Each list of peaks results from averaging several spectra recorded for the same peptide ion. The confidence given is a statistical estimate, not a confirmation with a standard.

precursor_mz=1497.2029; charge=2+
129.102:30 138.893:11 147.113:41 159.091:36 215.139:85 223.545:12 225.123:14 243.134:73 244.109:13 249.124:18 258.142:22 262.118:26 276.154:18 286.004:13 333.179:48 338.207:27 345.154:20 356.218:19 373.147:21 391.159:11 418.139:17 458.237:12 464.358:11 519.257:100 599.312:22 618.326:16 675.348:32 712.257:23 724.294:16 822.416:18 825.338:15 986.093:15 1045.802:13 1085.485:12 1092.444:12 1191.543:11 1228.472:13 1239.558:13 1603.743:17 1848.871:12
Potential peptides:
1) ELLNFTLLSDEDHQVC(cam)EQFGVWGEK	90%
Mods: carbamidomethylation on C16; Formula: C133H197N33O44S; Explained intensity: 76%; Protein match: Peroxiredoxin Bcp (bcp, P0AE52); Residues: 85-109; Organism: Escherichia coli; Order not fixed by the main ion series: E1-L2, N4-D12, H13-V15, C16-Q18
Matched peaks: y4 (519.26); a2 (215.14); b2 (243.13); y3 (333.18); y1 (147.11); W immonium (159.09); y6 (675.35); y1-18 (129.10); b3-18 (338.21); NF internal (262.12); b5-18 (599.31); y2-18 (258.14); WGE internal (373.15); b3 (356.22); FT internal (249.12); y7 (822.42); y2 (276.15); C(cam)EQ internal (418.14); y13 (1603.74); y5 (618.33); b2-18 (225.12); WG internal (244.11); y10 (1239.56)

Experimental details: The sample is from Escherichia coli. Fragment ions were generated by HCD.